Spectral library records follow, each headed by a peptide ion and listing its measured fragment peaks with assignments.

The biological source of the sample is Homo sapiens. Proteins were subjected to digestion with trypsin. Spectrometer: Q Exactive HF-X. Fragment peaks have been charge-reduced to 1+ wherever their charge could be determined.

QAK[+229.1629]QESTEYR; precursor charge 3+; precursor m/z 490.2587
101.071|938 [a1+]
102.055|542 [E immonium]
112.087|350 [R-NH3 immonium]
136.076|430 [Y immonium]
154.098|840
155.082|1588
157.126|805
158.093|712 [y1-NH3+]
172.109|536 [a2+]
175.119|2469 [y1+]
182.093|425 [b2-H2O+]
183.077|462 [b2-NH3+]
214.872|881
230.171|3882 [whole tag]
241.083|315
270.180|519 [b3-H2O++]
270.671|343 [b3-NH3++]
321.157|566 [y2-NH3+]
330.271|474
338.183|2208 [y2+]
467.225|462 [y3+]
482.757|343
512.341|805
517.295|595
540.336|1594 [b3-NH3+]
557.362|986 [b3+]
568.275|552 [y4+]
571.305|711
655.306|1823 [y5+]
670.374|404
758.398|896
760.403|945
784.350|628 [y6+]
844.486|1608
888.500|383
915.523|10000
979.521|826
1269.668|897 [y8+]
1340.703|275 [y9+]
1450.751|462
Conf.: 99%

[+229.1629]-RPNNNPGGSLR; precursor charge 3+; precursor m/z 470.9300
110.071|2211
112.087|1688 [R-NH3 immonium]
115.087|793
116.071|919
136.076|797
158.093|1121 [y1-NH3+]
175.119|6211 [y1+]
215.712|5103
230.171|2849 [whole tag]
250.989|3167
268.165|533
293.670|1134 [y6++]
313.918|705
322.919|1392
342.213|743
344.251|966
369.246|1412
390.719|627
393.246|1041
399.233|2367
404.720|646 [b5-NH3++]
413.231|3025 [b5++]
441.281|767
443.355|516
462.784|2207
479.640|514
489.279|1995 [y5+]
569.306|828 [y6-NH3+]
580.343|1002 [b3-NH3+]
586.333|4695 [y6+]
603.878|615
628.835|1034
666.322|2942
694.386|773 [b4-NH3+]
711.410|772 [b4+]
784.412|648
1036.552|2534 [b8+]
1095.589|2559 [a9+]
1123.585|2198 [b9+]
1410.780|10000 [prec+]
Conf.: 99%

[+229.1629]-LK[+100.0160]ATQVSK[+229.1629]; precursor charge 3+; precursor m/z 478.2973
101.071|1012 [Q immonium]
102.055|732
110.071|1268
120.081|1520
136.076|641
175.119|1543
183.113|612
186.113|3208
214.108|1147
230.171|10000 [whole tag]
265.141|627
303.178|1398
313.244|695
315.260|507 [a1+]
330.271|1353
343.255|1699 [b1+]
376.277|3691 [y1+]
377.239|511
386.261|591
429.303|515
430.287|668
432.221|553
457.299|501
463.309|6123 [y2+]
490.324|1489
505.320|688
512.341|1175
529.274|2289
543.371|887 [a2+]
547.345|1018
562.378|2507 [y3+]
564.373|760
571.367|5903 [b2+]
626.409|594
642.404|1643 [b3+]
647.408|505
673.409|701 [y4-NH3+]
675.404|748
690.437|846 [y4+]
725.441|802 [b4-H2O+]
Conf.: 90%

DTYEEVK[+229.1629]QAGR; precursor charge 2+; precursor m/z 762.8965
112.087|555 [R-NH3 immonium]
136.076|4714 [Y immonium]
144.066|541
158.093|510 [y1-NH3+]
175.119|1650 [y1+]
189.088|922 [a2+]
217.083|826 [b2+]
230.171|2764 [whole tag]
232.141|460 [y2+]
237.124|560 [internal-TY-CO]
259.093|344 [internal-EE]
265.119|561 [internal-TY]
293.114|842 [internal-YE]
303.178|649 [y3+]
362.136|1171 [b3-H2O+]
422.157|446 [internal-YEE]
431.237|636 [y4+]
509.189|609 [b4+]
638.233|409 [b5+]
662.340|472
771.469|577 [y5-NH3+]
788.496|1051 [y5+]
870.539|353 [y6-NH3+]
887.565|1870 [y6+]
999.582|356 [y7-NH3+]
1016.608|2006 [y7+]
1094.558|430 [b7+]
1128.626|347 [y8-NH3+]
1145.651|1333 [y8+]
1252.637|1440
1295.625|396
1308.716|1788 [y9+]
1349.643|936
1352.647|755
1366.660|2389
1369.670|4719
1409.763|4009 [y10+]
1480.765|370
1506.772|1506
1524.790|10000 [prec+]
Conf.: 99%